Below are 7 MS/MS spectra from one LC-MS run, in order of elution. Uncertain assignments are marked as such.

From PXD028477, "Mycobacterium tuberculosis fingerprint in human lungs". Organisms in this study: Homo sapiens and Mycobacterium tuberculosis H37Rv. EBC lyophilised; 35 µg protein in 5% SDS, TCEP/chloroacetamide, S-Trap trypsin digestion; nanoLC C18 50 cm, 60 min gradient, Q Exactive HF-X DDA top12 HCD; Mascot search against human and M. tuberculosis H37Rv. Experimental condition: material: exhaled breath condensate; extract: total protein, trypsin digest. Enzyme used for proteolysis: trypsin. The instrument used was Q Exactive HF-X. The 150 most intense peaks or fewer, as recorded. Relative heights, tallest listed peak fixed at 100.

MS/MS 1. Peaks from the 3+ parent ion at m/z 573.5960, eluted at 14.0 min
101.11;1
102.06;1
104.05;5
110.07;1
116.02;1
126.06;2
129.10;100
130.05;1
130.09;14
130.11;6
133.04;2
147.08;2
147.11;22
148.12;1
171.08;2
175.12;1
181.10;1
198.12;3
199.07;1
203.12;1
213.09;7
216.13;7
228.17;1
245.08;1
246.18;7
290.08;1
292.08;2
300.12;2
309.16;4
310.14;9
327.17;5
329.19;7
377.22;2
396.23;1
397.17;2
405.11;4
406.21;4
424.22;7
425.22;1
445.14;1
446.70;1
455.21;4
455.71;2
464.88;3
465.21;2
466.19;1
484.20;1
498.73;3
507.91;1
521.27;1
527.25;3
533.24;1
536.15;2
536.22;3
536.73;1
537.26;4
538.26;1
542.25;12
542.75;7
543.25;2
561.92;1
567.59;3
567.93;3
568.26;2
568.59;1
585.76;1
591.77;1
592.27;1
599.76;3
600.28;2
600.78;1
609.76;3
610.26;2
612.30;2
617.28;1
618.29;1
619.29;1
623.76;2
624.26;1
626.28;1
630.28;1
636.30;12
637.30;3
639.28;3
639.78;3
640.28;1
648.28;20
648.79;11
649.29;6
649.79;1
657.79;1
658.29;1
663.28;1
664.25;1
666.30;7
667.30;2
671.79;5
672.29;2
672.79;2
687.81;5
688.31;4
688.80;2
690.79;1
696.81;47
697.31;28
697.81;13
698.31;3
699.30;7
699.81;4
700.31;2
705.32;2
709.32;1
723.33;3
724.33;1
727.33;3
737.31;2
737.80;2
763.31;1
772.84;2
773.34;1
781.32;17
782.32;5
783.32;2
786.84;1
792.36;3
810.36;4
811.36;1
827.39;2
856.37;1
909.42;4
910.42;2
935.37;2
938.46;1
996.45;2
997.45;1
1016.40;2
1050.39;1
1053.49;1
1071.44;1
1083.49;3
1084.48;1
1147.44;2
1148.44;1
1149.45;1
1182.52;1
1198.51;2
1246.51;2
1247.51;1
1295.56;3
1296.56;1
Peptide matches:
- ES[Dehydrated]KPPDSSKDEC[Carbamidomethyl]MVK [moderate]
- E[Dehydrated]SKPPDSSKDEC[Carbamidomethyl]MVK [very low]
Organism: Bos taurus
Neutral mass: 1717.766 Da
Annotated peaks under the best match:
y(1): 147.11
y(2): 246.18
y(3): 377.22
y(4): 537.26
y(5): 666.30
y(6): 781.32
y(7): 909.42
y(7)²⁺: 455.21
y(8): 996.45
y(8)²⁺: 498.73
y(9): 1083.49
y(9)²⁺: 542.25
y(10): 1198.51
y(10)²⁺: 599.76
y(11): 1295.56
y(11)²⁺: 648.28
y(12)²⁺: 696.81
y(12)³⁺: 464.88
b(2): 199.07
b(3): 327.17
b(4): 424.22
b(5): 521.27
b(6): 636.30
b(7): 723.33
b(8): 810.36
b(9): 938.46
b(10): 1053.49
b(10)²⁺: 527.25
b(11): 1182.52
b(11)²⁺: 591.77
b(12)²⁺: 671.79
b(13)²⁺: 737.31
b(14)²⁺: 786.84
y(1)-H2O: 129.10
y(1)-NH3: 130.09
y(2)-H2O: 228.17
y(6)-H2O: 763.31
y(7)-NH3²⁺: 446.70
y(9)-H2O²⁺: 533.24
y(11)-H2O²⁺: 639.28
y(12)-H2O²⁺: 687.81
b(3)-H2O: 309.16
b(3)-NH3: 310.14
b(4)-H2O: 406.21
b(6)-H2O: 618.29
b(7)-H2O: 705.32
b(8)-H2O: 792.36
b(8)-NH3²⁺: 397.17
b(12)-NH3²⁺: 663.28
a(1): 102.06
a(2): 171.08
a(4): 396.23
prec-H2O³⁺: 567.59
prec-NH3³⁺: 567.93
internal-S[Dehydrated]K: 198.12
internal-PD: 213.09
internal-SK: 216.13
internal-DE: 245.08
internal-EC[Carbamidomethyl]: 290.08
internal-C[Carbamidomethyl]M: 292.08
internal-PDS: 300.12
internal-DEC[Carbamidomethyl]: 405.11
internal-PPDSS: 484.20
internal-DEC[Carbamidomethyl]M: 536.15
internal-PPDSSK: 612.30
internal-PDSSKD: 630.28
imm(K): 101.11
imm(M): 104.05
imm(C(cam)): 133.04
y(1)-H2O+i: 130.11
y(1)+i: 148.12
b(4)+i: 425.22
y(7)²⁺+i: 455.71
y(12)³⁺+i: 465.21
y(4)+i: 538.26
y(9)²⁺+i: 542.75
y(9)²⁺+2i: 543.25
prec-NH3³⁺+i: 568.26
prec-NH3³⁺+2i: 568.59
b(11)²⁺+i: 592.27
b(6)-H2O+i: 619.29
b(6)+i: 637.30
y(11)-H2O²⁺+i: 639.78
y(11)²⁺+i: 648.79
y(11)²⁺+2i: 649.29
y(11)²⁺+3i: 649.79
y(5)+i: 667.30
b(12)²⁺+i: 672.29
b(12)²⁺+2i: 672.79
y(12)-H2O²⁺+i: 688.31
y(12)-H2O²⁺+2i: 688.80
y(12)²⁺+i: 697.31
y(12)²⁺+2i: 697.81
y(12)²⁺+3i: 698.31
b(13)²⁺+i: 737.80
y(6)+i: 782.32
y(6)+2i: 783.32
b(8)+i: 811.36
y(7)+i: 910.42
y(8)+i: 997.45
y(9)+i: 1084.48
y(11)+i: 1296.56

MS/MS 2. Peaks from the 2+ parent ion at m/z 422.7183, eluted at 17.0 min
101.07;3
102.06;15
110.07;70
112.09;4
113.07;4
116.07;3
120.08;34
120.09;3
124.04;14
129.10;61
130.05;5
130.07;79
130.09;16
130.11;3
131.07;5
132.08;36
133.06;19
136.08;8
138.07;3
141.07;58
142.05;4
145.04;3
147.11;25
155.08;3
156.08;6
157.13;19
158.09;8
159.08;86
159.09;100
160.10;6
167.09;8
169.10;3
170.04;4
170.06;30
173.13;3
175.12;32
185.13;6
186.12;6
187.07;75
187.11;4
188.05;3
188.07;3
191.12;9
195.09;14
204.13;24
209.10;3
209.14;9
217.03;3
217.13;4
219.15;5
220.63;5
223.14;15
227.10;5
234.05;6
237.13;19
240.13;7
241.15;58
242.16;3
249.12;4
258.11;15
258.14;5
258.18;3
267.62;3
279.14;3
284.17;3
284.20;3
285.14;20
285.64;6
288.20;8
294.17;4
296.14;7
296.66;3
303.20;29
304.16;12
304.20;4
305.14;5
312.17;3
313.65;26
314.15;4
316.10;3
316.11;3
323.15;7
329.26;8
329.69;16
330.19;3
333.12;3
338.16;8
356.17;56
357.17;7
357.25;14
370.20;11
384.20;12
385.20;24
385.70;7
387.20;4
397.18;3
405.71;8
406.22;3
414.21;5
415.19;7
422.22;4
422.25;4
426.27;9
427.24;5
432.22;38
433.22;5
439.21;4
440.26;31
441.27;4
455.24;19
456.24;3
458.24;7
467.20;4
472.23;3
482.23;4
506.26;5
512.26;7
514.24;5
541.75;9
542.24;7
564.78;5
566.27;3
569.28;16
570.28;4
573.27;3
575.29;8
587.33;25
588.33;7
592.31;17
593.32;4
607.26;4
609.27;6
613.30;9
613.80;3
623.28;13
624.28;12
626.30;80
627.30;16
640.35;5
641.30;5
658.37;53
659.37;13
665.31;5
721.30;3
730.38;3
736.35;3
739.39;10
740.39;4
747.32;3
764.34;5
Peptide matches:
- GEAFHVGK [very high]
PTMs: none
Calculated mass: 843.4239 Da
Organism: Bos taurus
Neutral mass: 843.422 Da
Annotated peaks:
y(1): 147.11
y(2): 204.13
y(3): 303.20
y(4): 440.26
y(4)²⁺: 220.63
y(5): 587.33
y(5)²⁺: 294.17
y(6): 658.37
y(6)²⁺: 329.69
b(2): 187.07
b(3): 258.11
b(5): 542.24
b(6): 641.30
y(1)-H2O: 129.10
y(1)-NH3: 130.09
y(2)-H2O: 186.12
y(2)-NH3: 187.11
y(4)-H2O: 422.25
y(7)-H2O²⁺: 385.20
a(2): 159.08
a(5): 514.24
internal-AFH: 356.17
internal-FHV: 384.20
internal-AFHV: 455.24
imm(E): 102.06
imm(H): 110.07
imm(F): 120.08
b(2)+i: 188.07
y(3)+i: 304.20
y(6)²⁺+i: 330.19
internal-AFH+i: 357.17
y(7)-H2O²⁺+i: 385.70
y(4)+i: 441.27
internal-AFHV+i: 456.24
y(5)+i: 588.33
y(6)+i: 659.37

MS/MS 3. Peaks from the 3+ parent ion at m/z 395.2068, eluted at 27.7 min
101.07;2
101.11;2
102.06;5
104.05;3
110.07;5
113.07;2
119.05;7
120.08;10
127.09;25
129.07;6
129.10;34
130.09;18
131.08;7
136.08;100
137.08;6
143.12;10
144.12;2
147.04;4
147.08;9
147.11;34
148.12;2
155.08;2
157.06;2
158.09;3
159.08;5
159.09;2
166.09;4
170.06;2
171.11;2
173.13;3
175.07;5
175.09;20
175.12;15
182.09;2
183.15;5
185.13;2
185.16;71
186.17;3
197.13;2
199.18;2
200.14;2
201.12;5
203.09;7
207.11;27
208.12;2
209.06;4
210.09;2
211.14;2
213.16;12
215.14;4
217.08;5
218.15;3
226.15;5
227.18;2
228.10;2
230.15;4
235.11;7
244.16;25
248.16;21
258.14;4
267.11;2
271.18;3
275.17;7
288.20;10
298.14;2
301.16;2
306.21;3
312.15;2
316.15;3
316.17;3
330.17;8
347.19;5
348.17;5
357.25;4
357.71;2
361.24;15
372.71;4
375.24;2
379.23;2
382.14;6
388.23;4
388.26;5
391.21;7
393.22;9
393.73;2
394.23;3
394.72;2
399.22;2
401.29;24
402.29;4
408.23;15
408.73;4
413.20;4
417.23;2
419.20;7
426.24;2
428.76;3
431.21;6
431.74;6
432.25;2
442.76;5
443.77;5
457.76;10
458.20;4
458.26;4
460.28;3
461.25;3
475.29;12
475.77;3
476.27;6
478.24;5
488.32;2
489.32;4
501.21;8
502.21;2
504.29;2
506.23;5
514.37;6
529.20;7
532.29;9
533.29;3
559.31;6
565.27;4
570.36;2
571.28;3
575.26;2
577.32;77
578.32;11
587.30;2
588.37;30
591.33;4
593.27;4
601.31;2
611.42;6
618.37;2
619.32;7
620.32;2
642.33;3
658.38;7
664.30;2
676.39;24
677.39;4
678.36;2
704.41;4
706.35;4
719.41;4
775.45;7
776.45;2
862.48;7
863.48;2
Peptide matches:
- YASSAN[Ammonia-loss]LHLPK [moderate]
Neutral mass: 1182.599 Da
Annotated peaks:
y(1): 147.11
y(2): 244.16
y(3): 357.25
y(6): 704.41
y(7): 775.45
y(7)²⁺: 388.23
y(8): 862.48
y(8)²⁺: 431.74
b(2): 235.11
y(1)-H2O: 129.10
y(1)-NH3: 130.09
y(2)-H2O: 226.15
a(2): 207.11
internal-N[Ammonia-loss]LH: 348.17
internal-AN[Ammonia-loss]LH: 419.20
internal-N[Ammonia-loss]LHL: 461.25
imm(K): 101.11
imm(H): 110.07
imm(Y): 136.08
imm(Y)+i: 137.08
y(1)+i: 148.12
a(2)+i: 208.12
y(7)+i: 776.45
y(8)+i: 863.48

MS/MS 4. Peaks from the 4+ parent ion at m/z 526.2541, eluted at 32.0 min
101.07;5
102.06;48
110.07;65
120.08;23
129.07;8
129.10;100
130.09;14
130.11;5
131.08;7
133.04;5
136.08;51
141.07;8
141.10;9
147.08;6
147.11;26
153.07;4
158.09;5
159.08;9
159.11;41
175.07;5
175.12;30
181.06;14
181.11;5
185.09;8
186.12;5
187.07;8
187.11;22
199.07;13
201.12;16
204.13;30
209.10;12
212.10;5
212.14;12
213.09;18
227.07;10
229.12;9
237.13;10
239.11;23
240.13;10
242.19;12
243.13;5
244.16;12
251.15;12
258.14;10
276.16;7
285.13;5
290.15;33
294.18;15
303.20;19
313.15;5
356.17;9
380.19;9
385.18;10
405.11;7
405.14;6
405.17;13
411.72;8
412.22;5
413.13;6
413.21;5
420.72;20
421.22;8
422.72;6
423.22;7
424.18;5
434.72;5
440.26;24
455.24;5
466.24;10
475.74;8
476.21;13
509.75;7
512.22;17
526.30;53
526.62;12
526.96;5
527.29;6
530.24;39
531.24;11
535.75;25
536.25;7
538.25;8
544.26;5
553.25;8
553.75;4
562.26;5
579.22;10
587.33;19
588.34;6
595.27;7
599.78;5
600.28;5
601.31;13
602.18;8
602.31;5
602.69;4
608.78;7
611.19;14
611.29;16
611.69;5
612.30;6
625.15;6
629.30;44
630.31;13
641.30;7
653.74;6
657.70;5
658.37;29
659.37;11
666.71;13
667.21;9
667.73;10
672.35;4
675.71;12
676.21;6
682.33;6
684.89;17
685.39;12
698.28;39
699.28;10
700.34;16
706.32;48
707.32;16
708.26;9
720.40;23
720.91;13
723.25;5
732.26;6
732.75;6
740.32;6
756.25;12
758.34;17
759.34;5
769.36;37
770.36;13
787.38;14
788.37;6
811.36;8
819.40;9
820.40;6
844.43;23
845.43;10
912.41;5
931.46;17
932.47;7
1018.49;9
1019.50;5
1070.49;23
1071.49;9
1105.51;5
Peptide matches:
- HTFSGVASVES[Dehydrated]SSGEAFHVGK [high]
PTMs: dehydration on S11
Calculated mass: 2100.9865 Da
Organism: Bos taurus
Neutral mass: 2100.987 Da
Annotated peaks:
y(1): 147.11
y(2): 204.13
y(3): 303.20
y(4): 440.26
y(5): 587.33
y(6): 658.37
y(8): 844.43
y(8)²⁺: 422.72
y(9): 931.46
y(9)²⁺: 466.24
y(10): 1018.49
y(10)²⁺: 509.75
y(11)²⁺: 544.26
y(12)²⁺: 608.78
b(2): 239.11
b(5): 530.24
b(6): 629.30
b(7): 700.34
b(8): 787.38
b(16)²⁺: 758.34
y(1)-H2O: 129.10
y(1)-NH3: 130.09
y(2)-H2O: 186.12
y(2)-NH3: 187.11
y(11)-NH3: 1070.49
y(11)-NH3²⁺: 535.75
y(12)-H2O²⁺: 599.78
b(5)-H2O: 512.22
b(6)-H2O: 611.29
b(7)-H2O: 682.33
b(8)-H2O: 769.36
b(8)-H2O²⁺: 385.18
b(9)-H2O²⁺: 434.72
a(6): 601.31
a(7): 672.35
internal-VAS-H2O: 240.13
internal-VAS: 258.14
internal-AFH: 356.17
internal-GEAF: 405.17
internal-AFHV: 455.24
imm(E): 102.06
imm(H): 110.07
imm(F): 120.08
y(1)-H2O+i: 130.11
y(8)²⁺+i: 423.22
b(5)+i: 531.24
y(11)-NH3²⁺+i: 536.25
y(5)+i: 588.34
y(12)-H2O²⁺+i: 600.28
a(6)+i: 602.31
b(6)-H2O+i: 612.30
b(6)+i: 630.31
y(6)+i: 659.37
b(8)-H2O+i: 770.36
y(8)+i: 845.43
y(9)+i: 932.47
y(11)-NH3+i: 1071.49

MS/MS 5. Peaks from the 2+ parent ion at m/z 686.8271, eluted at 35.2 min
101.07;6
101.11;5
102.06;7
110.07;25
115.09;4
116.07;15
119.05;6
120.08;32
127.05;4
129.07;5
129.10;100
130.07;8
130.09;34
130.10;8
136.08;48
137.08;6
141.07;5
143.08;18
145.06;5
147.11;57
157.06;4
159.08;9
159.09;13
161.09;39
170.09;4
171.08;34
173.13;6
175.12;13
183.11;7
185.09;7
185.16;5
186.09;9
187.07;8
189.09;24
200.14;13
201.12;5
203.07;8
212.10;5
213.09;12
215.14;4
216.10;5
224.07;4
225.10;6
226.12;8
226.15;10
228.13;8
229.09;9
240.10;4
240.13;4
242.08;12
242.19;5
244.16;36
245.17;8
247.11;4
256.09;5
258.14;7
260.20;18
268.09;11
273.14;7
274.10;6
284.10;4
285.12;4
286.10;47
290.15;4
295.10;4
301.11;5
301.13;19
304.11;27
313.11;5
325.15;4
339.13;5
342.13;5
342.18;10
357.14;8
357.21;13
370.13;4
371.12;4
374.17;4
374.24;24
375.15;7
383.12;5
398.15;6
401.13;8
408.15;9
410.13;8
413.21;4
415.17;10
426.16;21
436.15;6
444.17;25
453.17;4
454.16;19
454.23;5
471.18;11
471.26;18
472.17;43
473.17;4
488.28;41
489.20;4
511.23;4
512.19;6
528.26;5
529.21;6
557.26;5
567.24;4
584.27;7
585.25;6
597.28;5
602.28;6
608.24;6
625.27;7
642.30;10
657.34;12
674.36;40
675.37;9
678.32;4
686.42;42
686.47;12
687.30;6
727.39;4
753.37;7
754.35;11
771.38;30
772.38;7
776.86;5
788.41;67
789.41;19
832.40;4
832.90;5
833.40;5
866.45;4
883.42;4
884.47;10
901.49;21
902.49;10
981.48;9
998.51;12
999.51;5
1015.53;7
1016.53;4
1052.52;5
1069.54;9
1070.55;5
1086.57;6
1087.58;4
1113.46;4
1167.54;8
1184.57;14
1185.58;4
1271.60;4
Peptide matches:
- TSDANIN[Ammonia-loss]WNNLK [low]
- TSDAN[Ammonia-loss]INWNNLK [very low]
Neutral mass: 1371.640 Da
Annotated peaks under the best match:
y(1): 147.11
y(2): 260.20
y(3): 374.24
y(4): 488.28
y(5): 674.36
y(6): 771.38
y(7): 884.47
y(8): 998.51
y(9): 1069.54
y(10): 1184.57
y(11): 1271.60
b(2): 189.09
b(3): 304.11
b(4): 375.15
b(5): 489.20
b(6): 602.28
b(10): 1113.46
y(1)-H2O: 129.10
y(1)-NH3: 130.09
y(2)-H2O: 242.19
y(3)-NH3: 357.21
y(4)-NH3: 471.26
y(5)-NH3: 657.34
y(6)-NH3: 754.35
y(8)-NH3: 981.48
y(9)-NH3: 1052.52
y(10)-NH3: 1167.54
b(2)-H2O: 171.08
b(3)-H2O: 286.10
b(4)-H2O: 357.14
b(5)-H2O: 471.18
b(5)-NH3: 472.17
b(6)-H2O: 584.27
b(6)-NH3: 585.25
a(2): 161.09
prec-NH3²⁺: 678.32
internal-DA-CO: 159.08
internal-AN: 186.09
internal-DA: 187.07
internal-NI-CO: 200.14
internal-SD: 203.07
internal-NI: 228.13
internal-NN: 229.09
internal-SDA-H2O: 256.09
internal-WN-CO: 273.14
internal-SDA: 274.10
internal-N[Ammonia-loss]W: 284.10
internal-DAN: 301.11
internal-WN: 301.13
internal-NIN[Ammonia-loss]: 325.15
internal-NNL: 342.18
internal-N[Ammonia-loss]WN: 398.15
internal-WNN: 415.17
internal-NIN[Ammonia-loss]W: 511.23
internal-N[Ammonia-loss]WNN: 512.19
internal-WNNL: 528.26
imm(K): 101.11
imm(W): 159.09
y(1)-H2O+i: 130.10
b(5)-NH3+i: 473.17
y(5)+i: 675.37
y(6)+i: 772.38
y(8)+i: 999.51
y(9)+i: 1070.55
y(10)+i: 1185.58

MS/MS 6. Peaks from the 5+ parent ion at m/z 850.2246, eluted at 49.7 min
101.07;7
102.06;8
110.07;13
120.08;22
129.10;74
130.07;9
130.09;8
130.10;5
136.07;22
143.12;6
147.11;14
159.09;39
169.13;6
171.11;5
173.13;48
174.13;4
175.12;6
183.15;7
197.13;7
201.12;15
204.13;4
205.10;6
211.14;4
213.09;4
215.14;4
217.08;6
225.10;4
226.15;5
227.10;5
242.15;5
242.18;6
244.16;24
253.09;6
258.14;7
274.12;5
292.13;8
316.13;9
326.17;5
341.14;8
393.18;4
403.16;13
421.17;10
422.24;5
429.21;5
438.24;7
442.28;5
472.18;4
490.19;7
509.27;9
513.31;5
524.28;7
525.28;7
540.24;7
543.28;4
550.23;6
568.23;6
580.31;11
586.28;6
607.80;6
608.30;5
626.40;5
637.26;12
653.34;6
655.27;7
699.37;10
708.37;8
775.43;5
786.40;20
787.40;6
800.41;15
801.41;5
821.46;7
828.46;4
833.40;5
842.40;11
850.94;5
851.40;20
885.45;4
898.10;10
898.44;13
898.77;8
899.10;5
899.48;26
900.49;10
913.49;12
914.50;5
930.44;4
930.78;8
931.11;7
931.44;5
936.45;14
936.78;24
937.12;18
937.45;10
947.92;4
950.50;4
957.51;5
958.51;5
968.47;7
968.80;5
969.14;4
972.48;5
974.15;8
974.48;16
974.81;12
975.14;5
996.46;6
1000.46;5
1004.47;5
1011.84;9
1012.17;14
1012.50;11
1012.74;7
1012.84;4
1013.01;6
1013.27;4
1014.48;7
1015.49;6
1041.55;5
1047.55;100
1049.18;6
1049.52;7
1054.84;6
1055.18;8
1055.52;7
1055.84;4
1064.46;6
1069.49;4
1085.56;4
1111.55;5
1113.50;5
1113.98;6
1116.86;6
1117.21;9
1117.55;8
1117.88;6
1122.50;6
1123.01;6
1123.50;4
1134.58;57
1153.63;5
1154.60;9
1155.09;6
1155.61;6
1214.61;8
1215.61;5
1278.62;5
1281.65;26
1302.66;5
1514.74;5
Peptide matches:
- TVGGKEDVIWELLN[Deamidated]HAQEHFGKDKPDNFQLFQSPHGK [very low]
- TVGGKEDVIWELLNHAQ[Deamidated]EHFGKDKPDNFQLFQSPHGK [very low]
- TVGGKEDVIWELLNHAQEHFGKDKPDNFQLFQSPHGK with an M+1 precursor [very low]
Neutral mass: 4246.087 Da
Annotated peaks under the best match:
y(1): 147.11
y(2): 204.13
y(4): 438.24
y(6): 653.34
y(7): 800.41
y(8): 913.49
y(9): 1041.55
y(11): 1302.66
y(13): 1514.74
y(23)³⁺: 898.10
y(24)³⁺: 936.45
y(25)³⁺: 974.15
y(26)³⁺: 1011.84
y(27)³⁺: 1054.84
b(2): 201.12
b(3): 258.14
b(8): 786.40
b(9): 899.48
b(10): 1085.56
b(10)²⁺: 543.28
b(11): 1214.61
b(11)²⁺: 607.80
y(1)-H2O: 129.10
y(1)-NH3: 130.09
a(2): 173.13
internal-IWE: 429.21
imm(Q): 101.07
imm(E): 102.06
imm(H): 110.07
imm(F): 120.08
imm(W): 159.09
y(1)-H2O+i: 130.10
a(2)+i: 174.13
b(11)²⁺+i: 608.30
b(8)+i: 787.40
y(7)+i: 801.41
y(23)³⁺+i: 898.44
y(23)³⁺+2i: 898.77
y(23)³⁺+3i: 899.10
b(9)+i: 900.49
y(8)+i: 914.50
y(24)³⁺+i: 936.78
y(24)³⁺+2i: 937.12
y(24)³⁺+3i: 937.45
y(25)³⁺+i: 974.48
y(25)³⁺+2i: 974.81
y(25)³⁺+3i: 975.14
y(26)³⁺+i: 1012.17
y(26)³⁺+2i: 1012.50
y(26)³⁺+3i: 1012.84
y(27)³⁺+i: 1055.18
y(27)³⁺+2i: 1055.52
b(11)+i: 1215.61

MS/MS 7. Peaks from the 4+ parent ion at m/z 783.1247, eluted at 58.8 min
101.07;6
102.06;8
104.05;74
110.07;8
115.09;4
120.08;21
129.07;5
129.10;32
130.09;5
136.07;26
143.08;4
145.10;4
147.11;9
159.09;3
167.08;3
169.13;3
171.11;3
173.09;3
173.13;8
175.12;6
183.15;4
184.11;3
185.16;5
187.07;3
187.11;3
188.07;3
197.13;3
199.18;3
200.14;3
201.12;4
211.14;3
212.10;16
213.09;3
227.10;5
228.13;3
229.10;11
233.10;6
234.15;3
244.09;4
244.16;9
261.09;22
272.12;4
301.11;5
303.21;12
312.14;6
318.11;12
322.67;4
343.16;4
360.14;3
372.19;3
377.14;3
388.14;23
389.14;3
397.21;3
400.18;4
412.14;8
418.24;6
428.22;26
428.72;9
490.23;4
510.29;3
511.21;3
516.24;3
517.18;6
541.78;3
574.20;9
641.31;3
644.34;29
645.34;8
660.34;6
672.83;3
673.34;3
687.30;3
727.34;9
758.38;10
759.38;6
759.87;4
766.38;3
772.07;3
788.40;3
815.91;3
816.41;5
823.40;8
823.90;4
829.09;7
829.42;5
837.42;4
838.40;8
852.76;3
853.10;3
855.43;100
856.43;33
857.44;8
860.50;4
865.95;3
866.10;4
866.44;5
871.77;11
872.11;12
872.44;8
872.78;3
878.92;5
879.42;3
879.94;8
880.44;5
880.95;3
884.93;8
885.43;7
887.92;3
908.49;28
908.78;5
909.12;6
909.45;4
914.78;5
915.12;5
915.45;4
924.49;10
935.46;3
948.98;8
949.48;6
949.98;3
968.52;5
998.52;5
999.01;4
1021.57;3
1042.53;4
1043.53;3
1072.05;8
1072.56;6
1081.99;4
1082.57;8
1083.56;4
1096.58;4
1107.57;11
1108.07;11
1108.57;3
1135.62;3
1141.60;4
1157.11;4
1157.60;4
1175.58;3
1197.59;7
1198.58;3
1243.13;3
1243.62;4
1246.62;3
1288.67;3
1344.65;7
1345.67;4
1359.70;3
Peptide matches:
- C[Pyro-carbamidomethyl]LMEGAGDVAFVKHSTVFDNLPNPEDRK [moderate]
Neutral mass: 3128.470 Da
Annotated peaks:
y(1): 147.11
y(2): 303.21
y(3): 418.24
y(5): 644.34
y(5)²⁺: 322.67
y(6): 758.38
y(7): 855.43
y(7)²⁺: 428.22
y(8): 968.52
y(9)²⁺: 541.78
y(10): 1197.59
y(11): 1344.65
y(11)²⁺: 672.83
y(14)²⁺: 816.41
y(15)²⁺: 884.93
y(16)²⁺: 948.98
y(17)²⁺: 998.52
y(18)²⁺: 1072.05
y(19)²⁺: 1107.57
y(20)²⁺: 1157.11
y(22)²⁺: 1243.13
y(22)³⁺: 829.09
y(23)³⁺: 852.76
y(24)³⁺: 871.77
y(25)³⁺: 914.78
b(3): 388.14
b(4): 517.18
b(5): 574.20
y(1)-H2O: 129.10
y(1)-NH3: 130.09
y(7)-H2O: 837.42
y(7)-NH3: 838.40
a(2): 229.10
a(3): 360.14
internal-GA-CO: 101.07
internal-GA: 129.07
internal-VA: 171.11
internal-TV-CO: 173.13
internal-LP-CO: 183.15
internal-PN-CO: 184.11
internal-EG: 187.07
internal-NL-CO: 200.14
internal-TV: 201.12
internal-LP: 211.14
internal-PN: 212.10
internal-PE: 227.10
internal-NL: 228.13
internal-ME-CO: 233.10
internal-AGD: 244.09
internal-ME: 261.09
internal-GDV: 272.12
internal-GAGD: 301.11
internal-MEG: 318.11
internal-DNL: 343.16
internal-FDN: 377.14
internal-FDNL: 490.23
imm(E): 102.06
imm(M): 104.05
imm(H): 110.07
imm(F): 120.08
b(3)+i: 389.14
y(7)²⁺+i: 428.72
y(5)+i: 645.34
y(6)+i: 759.38
y(22)³⁺+i: 829.42
y(23)³⁺+i: 853.10
y(7)+i: 856.43
y(7)+2i: 857.44
y(24)³⁺+i: 872.11
y(24)³⁺+2i: 872.44
y(24)³⁺+3i: 872.78
y(15)²⁺+i: 885.43
y(25)³⁺+i: 915.12
y(25)³⁺+2i: 915.45
y(16)²⁺+i: 949.48
y(16)²⁺+2i: 949.98
y(17)²⁺+i: 999.01
y(18)²⁺+i: 1072.56
y(19)²⁺+i: 1108.07
y(19)²⁺+2i: 1108.57
y(20)²⁺+i: 1157.60